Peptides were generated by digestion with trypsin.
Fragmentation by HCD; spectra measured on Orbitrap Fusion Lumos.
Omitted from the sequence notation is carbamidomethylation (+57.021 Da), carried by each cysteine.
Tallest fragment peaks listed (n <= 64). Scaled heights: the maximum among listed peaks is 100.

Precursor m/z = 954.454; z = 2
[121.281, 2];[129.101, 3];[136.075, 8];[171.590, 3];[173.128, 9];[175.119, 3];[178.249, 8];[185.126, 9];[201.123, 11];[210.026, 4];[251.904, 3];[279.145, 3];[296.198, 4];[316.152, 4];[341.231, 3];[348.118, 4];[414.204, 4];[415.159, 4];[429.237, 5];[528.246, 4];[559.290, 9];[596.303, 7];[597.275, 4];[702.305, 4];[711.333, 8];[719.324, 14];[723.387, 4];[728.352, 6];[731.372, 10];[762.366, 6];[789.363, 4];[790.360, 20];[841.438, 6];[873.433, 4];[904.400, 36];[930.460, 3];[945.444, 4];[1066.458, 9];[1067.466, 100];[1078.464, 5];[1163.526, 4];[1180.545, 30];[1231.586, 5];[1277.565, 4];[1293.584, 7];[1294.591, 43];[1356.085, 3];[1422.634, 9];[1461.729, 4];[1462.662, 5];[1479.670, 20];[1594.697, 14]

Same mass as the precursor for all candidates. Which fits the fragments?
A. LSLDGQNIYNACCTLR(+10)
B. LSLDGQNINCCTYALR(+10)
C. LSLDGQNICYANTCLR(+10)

Choose A, LSLDGQNIYNACCTLR(+10). Matches among the b and y ions: 15 for A, 11 for B and 12 for C.

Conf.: very strong
Peaks accounted for: 136.075: Imm-Y | 173.128: a2 | 185.126: y1 | 201.123: b2 | 296.198: b3-H2O | 316.152: internal-SLD | 415.159: internal-DGQN | 429.237: b4 | 559.290: y4 | 596.303: b6-H2O | 711.333: b7-NH3 | 719.324: y5 | 728.352: b7 | 790.360: y6 | 841.438: b8 | 904.400: y7 | 945.444: parent-H2O++ | 1067.466: y8 | 1163.526: y9-NH3 | 1180.545: y9 | 1277.565: y10-NH3 | 1294.591: y10 | 1422.634: y11 | 1462.662: y12-NH3 | 1479.670: y12 | 1594.697: y13